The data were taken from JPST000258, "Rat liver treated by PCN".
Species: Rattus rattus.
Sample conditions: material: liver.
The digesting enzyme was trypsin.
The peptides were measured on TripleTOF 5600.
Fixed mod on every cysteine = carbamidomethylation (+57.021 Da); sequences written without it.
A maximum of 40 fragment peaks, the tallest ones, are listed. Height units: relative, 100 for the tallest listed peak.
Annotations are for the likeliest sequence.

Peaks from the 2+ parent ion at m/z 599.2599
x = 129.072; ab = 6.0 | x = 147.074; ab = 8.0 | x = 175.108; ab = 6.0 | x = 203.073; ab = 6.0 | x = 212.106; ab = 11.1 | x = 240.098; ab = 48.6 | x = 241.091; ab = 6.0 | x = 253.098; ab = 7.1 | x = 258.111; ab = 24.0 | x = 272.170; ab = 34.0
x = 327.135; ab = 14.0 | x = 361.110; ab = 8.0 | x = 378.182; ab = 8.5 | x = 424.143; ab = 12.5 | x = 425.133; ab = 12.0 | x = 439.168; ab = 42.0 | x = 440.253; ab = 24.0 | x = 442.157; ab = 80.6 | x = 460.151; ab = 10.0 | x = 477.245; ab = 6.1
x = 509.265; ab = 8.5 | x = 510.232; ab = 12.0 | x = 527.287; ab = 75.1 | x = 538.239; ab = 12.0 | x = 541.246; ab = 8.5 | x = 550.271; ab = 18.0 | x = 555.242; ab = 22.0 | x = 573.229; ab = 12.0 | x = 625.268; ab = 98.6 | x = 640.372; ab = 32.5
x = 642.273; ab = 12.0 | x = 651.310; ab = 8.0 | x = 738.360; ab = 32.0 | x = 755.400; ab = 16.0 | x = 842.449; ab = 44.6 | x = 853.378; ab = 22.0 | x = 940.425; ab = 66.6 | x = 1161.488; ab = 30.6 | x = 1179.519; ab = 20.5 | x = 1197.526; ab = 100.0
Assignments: y2 at 272.17, y3 at 439.17, y4 at 538.24, y5 at 625.27, y6 at 738.36, y7 at 853.38, y8 at 940.43, b2 at 258.11, y5-H3PO4 at 527.29, y6-H3PO4 at 640.37, y7-H3PO4 at 755.40, y8-H3PO4 at 842.45, b2-H2O at 240.10, b3-H2O at 327.14, b4-H2O at 442.16, b5-H2O at 555.24, b6-H2O at 642.27, prec-H3PO4^2 at 550.27
Proposed peptides:
  EQSDISVS(ph)PR, 99%
Modified residues: phosphorylation on S8 | Molecular formula: C45H77N14O22P | Mass error: -1.8 ppm | Order not shown by the fragments: E1-Q2, P9-R10